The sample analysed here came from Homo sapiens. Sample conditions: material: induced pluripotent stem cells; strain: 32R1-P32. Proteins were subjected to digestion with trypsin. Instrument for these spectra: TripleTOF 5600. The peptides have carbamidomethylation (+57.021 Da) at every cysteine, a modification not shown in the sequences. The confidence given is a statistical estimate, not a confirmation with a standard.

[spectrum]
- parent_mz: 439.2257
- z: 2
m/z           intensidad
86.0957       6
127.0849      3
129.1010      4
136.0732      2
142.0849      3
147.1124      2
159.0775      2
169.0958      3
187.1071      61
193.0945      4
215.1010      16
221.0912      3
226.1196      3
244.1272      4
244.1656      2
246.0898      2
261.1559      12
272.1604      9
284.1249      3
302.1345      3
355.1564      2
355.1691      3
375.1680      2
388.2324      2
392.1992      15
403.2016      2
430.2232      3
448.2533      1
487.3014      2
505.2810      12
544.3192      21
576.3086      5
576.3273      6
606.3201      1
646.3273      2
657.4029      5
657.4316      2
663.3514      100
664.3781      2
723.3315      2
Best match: DVSAIMNK, confident
Modified residues: none; Elemental formula: C36H64N10O13S; Calculated monoisotopic mass: 876.4375 Da; Protein: LINE-1 type transposase domain-containing protein 1 (L1TD1, Q5T7N2); Residues: 47-54; Species: Homo sapiens; Observed mass: 876.437 Da; Order not shown by the fragments: D1-V2
Interpreted peaks:
* 86.0957 = Imm-L/I
* 129.1010 = y1-H2O
* 147.1124 = y1
* 159.0775 = internal-SA
* 187.1071 = a2
* 215.1010 = b2
* 244.1272 = y2-NH3
* 246.0898 = internal-MN
* 261.1559 = y2
* 272.1604 = internal-SAI
* 284.1249 = b3-H2O
* 302.1345 = b3
* 355.1564 = b4-H2O
* 375.1680 = y3-NH3
* 392.1992 = y3
* 403.2016 = internal-SAIM
* 430.2232 = prec-H2O++
* 505.2810 = y4
* 576.3086 = y5
* 646.3273 = y6-NH3
* 663.3514 = y6